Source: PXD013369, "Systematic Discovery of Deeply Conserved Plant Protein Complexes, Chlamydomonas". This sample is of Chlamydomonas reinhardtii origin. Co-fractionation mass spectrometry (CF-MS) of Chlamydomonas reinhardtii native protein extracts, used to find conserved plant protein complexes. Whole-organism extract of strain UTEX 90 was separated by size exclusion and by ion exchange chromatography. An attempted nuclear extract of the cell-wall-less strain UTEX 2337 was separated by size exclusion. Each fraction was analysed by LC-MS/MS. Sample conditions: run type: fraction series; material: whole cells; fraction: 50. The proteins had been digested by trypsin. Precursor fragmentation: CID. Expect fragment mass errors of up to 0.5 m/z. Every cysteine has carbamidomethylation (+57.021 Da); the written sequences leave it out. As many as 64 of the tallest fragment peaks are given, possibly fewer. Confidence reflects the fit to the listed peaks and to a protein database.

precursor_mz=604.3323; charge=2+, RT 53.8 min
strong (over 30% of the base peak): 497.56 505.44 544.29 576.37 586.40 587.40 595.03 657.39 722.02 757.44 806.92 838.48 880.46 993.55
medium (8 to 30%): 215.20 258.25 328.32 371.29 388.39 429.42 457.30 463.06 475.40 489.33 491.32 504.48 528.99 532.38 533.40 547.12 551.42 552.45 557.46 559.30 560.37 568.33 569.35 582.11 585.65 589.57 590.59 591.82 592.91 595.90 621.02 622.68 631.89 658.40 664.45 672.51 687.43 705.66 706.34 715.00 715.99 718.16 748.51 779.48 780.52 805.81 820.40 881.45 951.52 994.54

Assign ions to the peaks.
b2 = 215.20 | b3 = 328.32 | y3-NH3 = 371.29 | y3 = 388.39 | y8^2 = 497.56 | b5 = 544.29 | y4 = 551.42 | y4+i = 552.45 | precursor-H2O^2 = 595.03 | b6 = 657.39 | b6+i = 658.40 | y5 = 664.45 | y6 = 779.48 | y6+i = 780.52 | b7 = 820.40 | y7 = 880.46 | y7+i = 881.45 | y8 = 993.55 | y8+i = 994.54

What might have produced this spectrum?
DVITDLYQLK (confident)

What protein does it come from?
Ribosome production factor 2 homolog (CHLRE_03g197000v5, A8IWU0), residues 56 to 65.

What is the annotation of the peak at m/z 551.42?
m/z 551.42, ion y4, the last 4 residues (YQLK), charge 1+.

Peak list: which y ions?
y3, y4, y5, y6, y7 and y8.